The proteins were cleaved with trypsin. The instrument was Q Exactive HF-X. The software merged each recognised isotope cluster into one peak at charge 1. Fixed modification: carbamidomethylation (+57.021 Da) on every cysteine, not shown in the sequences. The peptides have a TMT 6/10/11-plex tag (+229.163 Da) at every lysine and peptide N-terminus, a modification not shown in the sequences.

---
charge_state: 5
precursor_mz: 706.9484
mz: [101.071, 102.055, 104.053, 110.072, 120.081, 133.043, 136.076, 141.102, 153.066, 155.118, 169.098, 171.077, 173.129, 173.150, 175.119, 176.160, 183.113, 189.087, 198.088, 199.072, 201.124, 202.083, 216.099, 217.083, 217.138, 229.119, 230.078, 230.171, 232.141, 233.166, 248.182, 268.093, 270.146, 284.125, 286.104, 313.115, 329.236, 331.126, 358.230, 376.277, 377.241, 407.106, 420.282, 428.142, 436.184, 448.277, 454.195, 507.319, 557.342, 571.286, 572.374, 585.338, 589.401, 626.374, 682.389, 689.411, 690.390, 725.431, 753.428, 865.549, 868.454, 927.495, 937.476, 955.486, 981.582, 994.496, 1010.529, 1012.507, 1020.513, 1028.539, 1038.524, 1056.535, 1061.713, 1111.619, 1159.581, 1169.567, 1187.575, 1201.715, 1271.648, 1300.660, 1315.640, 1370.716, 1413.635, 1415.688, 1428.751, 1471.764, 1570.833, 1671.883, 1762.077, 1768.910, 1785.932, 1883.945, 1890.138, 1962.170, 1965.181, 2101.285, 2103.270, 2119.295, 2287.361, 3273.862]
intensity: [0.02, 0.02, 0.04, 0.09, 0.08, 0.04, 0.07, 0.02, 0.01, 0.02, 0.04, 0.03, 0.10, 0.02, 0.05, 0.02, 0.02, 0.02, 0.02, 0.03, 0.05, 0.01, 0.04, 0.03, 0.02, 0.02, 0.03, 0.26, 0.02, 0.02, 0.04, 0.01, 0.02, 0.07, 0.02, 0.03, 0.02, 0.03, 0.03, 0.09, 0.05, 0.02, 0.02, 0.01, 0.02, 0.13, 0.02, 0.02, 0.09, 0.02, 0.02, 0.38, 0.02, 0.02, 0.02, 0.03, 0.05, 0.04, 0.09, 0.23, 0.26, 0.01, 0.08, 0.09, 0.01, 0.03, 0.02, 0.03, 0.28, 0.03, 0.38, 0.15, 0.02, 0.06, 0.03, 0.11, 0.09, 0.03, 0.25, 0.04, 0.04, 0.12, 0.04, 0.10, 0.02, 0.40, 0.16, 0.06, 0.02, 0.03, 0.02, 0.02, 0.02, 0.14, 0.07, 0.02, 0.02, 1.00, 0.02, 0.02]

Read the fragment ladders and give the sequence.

Precursor at m/z 706.9484 and 5+, hence neutral mass 3529.706 Da.

y series (read from the C-terminus; start 19.018, water plus a proton):
y1 175.119: +156.101 = R
y2 232.141: +57.022 = G
y3 589.401: +357.260 = K(+229.16)
y5 865.549: +276.148 = possibly L/I + Y (order not shown)
y7 1111.619: +246.070 = possibly D + M (order not shown)
y8 1271.648: +160.029 = C(+57.02)
y9 1370.716: +99.068 = V
y10 1471.764: +101.048 = T
y11 1570.833: +99.069 = V
y12 1671.883: +101.050 = T
y13 1785.932: +114.049 = N
Between the last y ion and the whole peptide (MH+): 1744.78 = an unread stretch

b series, reading in from the N-terminus, initial value a proton (1.007):
b1 377.241: +376.234 = F with the terminal +229.16
b2 448.277: +71.036 = A
b3 585.338: +137.061 = H
b4 682.389: +97.051 = P
b5 753.428: +71.039 = A
b6 868.454: +115.026 = D
b7 955.486: +87.032 = S
b8 1056.535: +101.049 = T
b9 1187.575: +131.040 = M
b10 1300.660: +113.085 = L/I
b11 1415.688: +115.028 = D

The complement of y 1785.932 lies 330.10 from b 1415.688: an unread stretch

Reading, N- to C-terminus: FAHPADSTMLD[330.10 Da]NTVTVC[246.070 Da][276.148 Da]KGR (unresolved stretches are given as masses). Leu and Ile weigh the same, so both are written L.

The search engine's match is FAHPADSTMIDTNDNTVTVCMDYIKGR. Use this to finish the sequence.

Gap 330.10 -> TND (330.118)
Gap 246.070 -> MD (246.067)
Gap 276.148 -> YI (276.147)
Calculated mass 3529.705 Da; observed 3529.706 Da.

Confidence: 0.99
Explained peaks: 104.053 = imm M, 110.072 = imm H, 120.081 = imm F, 133.043 = imm C(cam), 136.076 = imm Y, 141.102 = internal PA-CO, 169.098 = internal PA, 171.077 = internal ST-H2O, 173.129 = internal TV-CO, 175.119 = y1, 183.113 = internal TV-H2O, 189.087 = internal ST, 198.088 = internal TN-H2O, 199.072 = internal DT-H2O, 201.124 = internal TV, 202.083 = internal ND-CO, 216.099 = internal TN, 217.083 = internal DT, 229.119 = internal ID, 230.078 = internal ND, 230.171 = whole tag, 232.141 = y2, 284.125 = internal PAD, 313.115 = internal DTN-H2O, 331.126 = internal DTN, 377.241 = b1, 407.106 = internal CMD, 420.282 = a2, 448.277 = b2, 557.342 = a3, 572.374 = y3-NH3, 585.338 = b3, 589.401 = y3, 682.389 = b4, 725.431 = a5, 753.428 = b5, 865.549 = y5, 868.454 = b6, 927.495 = a7, 937.476 = b7-H2O, 955.486 = b7, 1028.539 = a8, 1038.524 = b8-H2O, 1056.535 = b8, 1111.619 = y7, 1159.581 = a9, 1169.567 = b9-H2O, 1187.575 = b9, 1271.648 = y8, 1300.660 = b10, 1370.716 = y9, 1415.688 = b11, 1471.764 = y10, 1570.833 = y11, 1671.883 = y12, 1768.910 = y13-NH3, 1785.932 = y13